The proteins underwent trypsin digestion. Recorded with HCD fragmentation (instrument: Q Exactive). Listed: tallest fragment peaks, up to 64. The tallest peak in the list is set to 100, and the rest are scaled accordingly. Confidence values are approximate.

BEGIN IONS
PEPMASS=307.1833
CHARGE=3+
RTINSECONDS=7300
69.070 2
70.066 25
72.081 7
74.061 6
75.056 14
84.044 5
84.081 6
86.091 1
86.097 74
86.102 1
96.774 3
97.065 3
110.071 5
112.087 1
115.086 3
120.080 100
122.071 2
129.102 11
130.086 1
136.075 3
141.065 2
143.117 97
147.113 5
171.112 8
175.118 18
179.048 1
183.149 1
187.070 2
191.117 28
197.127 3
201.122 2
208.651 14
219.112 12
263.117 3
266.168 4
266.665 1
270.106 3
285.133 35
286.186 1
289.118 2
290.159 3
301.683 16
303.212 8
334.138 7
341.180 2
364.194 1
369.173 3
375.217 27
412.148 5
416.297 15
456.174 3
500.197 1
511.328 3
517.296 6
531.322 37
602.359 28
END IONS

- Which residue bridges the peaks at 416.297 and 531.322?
  Difference 115.025, in line with aspartate (D) (residue mass 115.027).

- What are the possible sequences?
  GIFADLKR, confident, 99%

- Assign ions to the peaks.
  * 84.081 = immonium K-NH3
* 86.097 = immonium L/I
* 112.087 = immonium R-NH3
* 120.080 = immonium F
* 143.117 = a(2)
* 171.112 = b(2)
* 175.118 = y(1)
* 187.070 = internal AD
* 191.117 = internal FA-CO
* 208.651 = y(3)²⁺
* 219.112 = internal FA
* 266.168 = y(4)²⁺
* 286.186 = y(2)-NH3
* 301.683 = y(5)²⁺
* 303.212 = y(2)
* 334.138 = internal FAD
* 375.217 = y(6)²⁺
* 416.297 = y(3)
* 531.322 = y(4)
* 602.359 = y(5)

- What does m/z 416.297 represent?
  The signal at m/z 416.297 corresponds to y(3), namely the last 3 residues (LKR), charge 1+.

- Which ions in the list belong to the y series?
  y1, y2, y3, y4, y5 and y6.

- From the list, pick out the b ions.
  b2.

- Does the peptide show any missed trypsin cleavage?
  1 skipped, after K7.